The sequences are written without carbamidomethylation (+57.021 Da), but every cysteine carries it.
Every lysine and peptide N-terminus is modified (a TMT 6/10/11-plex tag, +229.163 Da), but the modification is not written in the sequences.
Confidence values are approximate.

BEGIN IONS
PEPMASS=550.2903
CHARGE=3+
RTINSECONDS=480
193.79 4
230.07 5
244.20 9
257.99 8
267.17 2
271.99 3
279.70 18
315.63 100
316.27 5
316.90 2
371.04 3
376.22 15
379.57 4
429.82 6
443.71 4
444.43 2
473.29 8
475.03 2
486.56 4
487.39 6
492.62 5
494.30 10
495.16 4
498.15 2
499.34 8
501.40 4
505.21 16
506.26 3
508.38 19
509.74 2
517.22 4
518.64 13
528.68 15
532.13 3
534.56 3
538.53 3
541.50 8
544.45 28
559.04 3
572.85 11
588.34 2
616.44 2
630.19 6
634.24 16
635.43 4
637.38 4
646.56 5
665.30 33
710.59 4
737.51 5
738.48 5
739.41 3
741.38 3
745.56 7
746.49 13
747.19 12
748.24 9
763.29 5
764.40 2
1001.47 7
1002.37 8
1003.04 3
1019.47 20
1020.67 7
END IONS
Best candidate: REDQQEEEK
Confidence: 99%
Modified residues: only the fixed ones; Chemical formula: C62[13C]8H115N17[15N]2O26; Precursor error: +1.3 ppm; Explained intensity: 48%; Backbone bonds with an ion: 6 of 8; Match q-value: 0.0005; Protein match: Zinc finger CCCH domain-containing protein 13 (Zc3h13, E9Q784); Species: Mus musculus; Neutral mass: 1647.849 Da; Stretches of unproven order: R1-E2
Peak annotations:
315.63 → b3²⁺
544.45 → prec-H2O³⁺
1019.47 → y6
508.38 → b6²⁺
634.24 → y3
505.21 → y2
376.22 → y1
572.85 → b7²⁺
1002.37 → y6-NH3
257.99 → b2²⁺
630.19 → b3
763.29 → y4
637.38 → b8²⁺
443.71 → b5²⁺
635.43 → y3 13C
506.26 → y2 13C
764.40 → y4 13C

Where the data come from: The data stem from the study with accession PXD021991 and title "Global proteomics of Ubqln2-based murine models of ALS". Species listed for the study: Homo sapiens and Mus musculus. Urea lysis, reduction/alkylation, methanol-chloroform precipitation, LysC/trypsin digestion, TMT10-plex labelling, basic-pH reversed-phase fractionation (12 fractions), nanoLC C18 with SPS-MS3 on an Orbitrap Fusion. Conditions of this sample: material: hippocampus; tmt channels: Ubqln2 knockout and wild type littermates mixed; method: TMT10-plex SPS-MS3, Orbitrap Fusion; fraction: 4. Protease: trypsin. MS2 fragmentation method: CID. Fragment m/z values are accurate only to about 0.5.